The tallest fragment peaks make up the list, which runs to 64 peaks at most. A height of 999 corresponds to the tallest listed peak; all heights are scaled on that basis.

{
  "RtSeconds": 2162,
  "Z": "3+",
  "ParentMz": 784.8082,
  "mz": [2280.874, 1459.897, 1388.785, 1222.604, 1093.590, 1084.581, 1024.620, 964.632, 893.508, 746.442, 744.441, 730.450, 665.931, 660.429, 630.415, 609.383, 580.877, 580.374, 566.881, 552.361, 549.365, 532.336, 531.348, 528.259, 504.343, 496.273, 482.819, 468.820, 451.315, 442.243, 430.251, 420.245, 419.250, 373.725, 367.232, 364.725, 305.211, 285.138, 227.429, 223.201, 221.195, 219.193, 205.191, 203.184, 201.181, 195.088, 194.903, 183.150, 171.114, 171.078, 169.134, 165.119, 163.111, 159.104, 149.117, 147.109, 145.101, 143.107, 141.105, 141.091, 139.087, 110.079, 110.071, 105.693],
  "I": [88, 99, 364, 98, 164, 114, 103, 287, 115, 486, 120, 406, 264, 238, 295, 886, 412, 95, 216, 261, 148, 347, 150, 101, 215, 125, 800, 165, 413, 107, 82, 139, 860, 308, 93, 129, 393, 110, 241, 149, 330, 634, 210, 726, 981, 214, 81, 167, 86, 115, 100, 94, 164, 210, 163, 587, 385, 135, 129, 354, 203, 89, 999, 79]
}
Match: (+304.21)-NLK(+304.21)PVVAEFHGTK(+304.21) - very high, 99%
Calculated monoisotopic mass: 2351.4093 Da; Share of listed intensity explained: 52%; Bonds covered: 12 of 12; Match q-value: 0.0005; Cleavage: one end was not made by the enzyme
Peak annotations:
mz,ion
110.07,imm(H)
609.38,y(3)
419.25,b(1)
482.82,b(3)²⁺
746.44,y(4)
451.32,y(1)
580.88,b(5)²⁺
730.45,b(8)²⁺
305.21,cleaved tag
1388.79,y(10)
532.34,b(2)
373.73,y(4)²⁺
630.42,b(6)²⁺
964.63,b(3)
665.93,b(7)²⁺
552.36,y(2)
504.34,a(2)
195.09,int. HG
1093.59,y(7)
531.35,b(4)²⁺
364.73,y(4)-H2O²⁺
496.27,int. PVVAE
893.51,y(5)
1459.90,b(8)
367.23,int. PVVA

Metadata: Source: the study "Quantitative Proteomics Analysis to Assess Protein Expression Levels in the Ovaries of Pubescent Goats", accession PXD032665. This one is from Capra hircus. The sample: strain: Anhui white goat; material: ovary; itraq mix: prepubertal and pubertal ovaries. Proteolytic enzyme: trypsin. The mass spectrometer was Q Exactive HF.